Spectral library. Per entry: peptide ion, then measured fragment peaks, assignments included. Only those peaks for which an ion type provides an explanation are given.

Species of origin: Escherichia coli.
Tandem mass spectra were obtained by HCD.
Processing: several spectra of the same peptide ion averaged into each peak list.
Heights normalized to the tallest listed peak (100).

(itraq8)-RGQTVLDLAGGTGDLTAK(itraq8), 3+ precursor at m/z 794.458
201.123 4 internal-TV
229.119 3 internal-LD
274.105 4 internal-TGD
305.211 8 intact tag
374.226 7 b4(2+)
423.760 14 b5(2+)
451.318 23 y1
461.313 2 b1
480.303 9 b6(2+)
522.357 17 y2
537.816 100 b7(2+)
594.359 22 b8(2+)
623.404 16 y3
629.878 11 b9(2+)
658.390 7 b10(2+)
686.898 5 b11(2+)
736.490 8 y4
747.444 2 b4
823.448 7 b14(2+)
846.514 5 b5
851.519 3 y5
908.538 7 y6
959.604 3 b6
1009.596 3 y7
1066.606 3 y8
1074.625 21 b7
1123.630 9 y9
1187.707 3 b8
1194.674 3 y10
1230.762 3 a9
1258.749 5 b9
Probability correct: 0.99